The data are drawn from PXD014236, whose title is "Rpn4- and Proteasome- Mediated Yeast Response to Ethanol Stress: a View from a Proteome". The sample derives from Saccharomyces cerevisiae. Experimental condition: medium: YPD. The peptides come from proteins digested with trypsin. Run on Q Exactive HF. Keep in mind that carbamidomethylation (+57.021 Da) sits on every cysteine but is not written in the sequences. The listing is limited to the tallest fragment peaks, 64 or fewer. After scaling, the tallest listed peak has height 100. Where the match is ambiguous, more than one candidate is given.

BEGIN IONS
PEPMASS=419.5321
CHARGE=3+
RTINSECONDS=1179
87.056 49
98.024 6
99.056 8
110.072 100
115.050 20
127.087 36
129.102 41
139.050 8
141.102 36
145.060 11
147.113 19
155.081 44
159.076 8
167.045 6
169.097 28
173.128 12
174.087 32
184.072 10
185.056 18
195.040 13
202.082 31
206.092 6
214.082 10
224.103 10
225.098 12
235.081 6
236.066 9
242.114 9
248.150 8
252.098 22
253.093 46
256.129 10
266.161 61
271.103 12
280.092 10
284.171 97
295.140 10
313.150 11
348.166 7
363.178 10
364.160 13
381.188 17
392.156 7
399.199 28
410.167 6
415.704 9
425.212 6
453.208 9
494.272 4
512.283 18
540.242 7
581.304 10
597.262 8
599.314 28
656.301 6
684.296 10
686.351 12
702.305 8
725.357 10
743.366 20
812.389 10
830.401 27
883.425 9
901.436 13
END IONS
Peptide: NSGPASGSSLDHK, confident, 99%
Share of listed intensity explained: 80% | Bonds covered: 10 of 12 | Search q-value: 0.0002 | Taxon: Saccharomyces cerevisiae | Measured neutral mass: 1255.574 Da | Order not shown by the fragments: N1-S2, G3-P4
Peak annotations:
y1: 147.113
y2: 284.171
y3: 399.199
y4: 512.283
y5: 599.314
y6: 686.351
y7: 743.366
y8: 830.401
y8^2: 415.704
y9: 901.436
b2: 202.082
y1-H2O: 129.102
y2-H2O: 266.161
y3-H2O: 381.188
y4-H2O: 494.272
y5-H2O: 581.304
y7-H2O: 725.357
y7-H2O^2: 363.178
y8-H2O: 812.389
y9-H2O: 883.425
b2-H2O: 184.072
b2-NH3: 185.056
b5-NH3: 410.167
a1: 87.056
a2: 174.087
internal GP-CO: 127.087
internal PA-CO: 141.102
internal SG: 145.060
internal GP: 155.081
internal AS: 159.076
internal PA: 169.097
internal SGP-H2O: 224.103
internal DH-CO: 225.098
internal SGP: 242.114
internal DH: 253.093
internal PAS: 256.129
internal SGPA: 313.150
internal SLDH: 453.208
H immonium: 110.072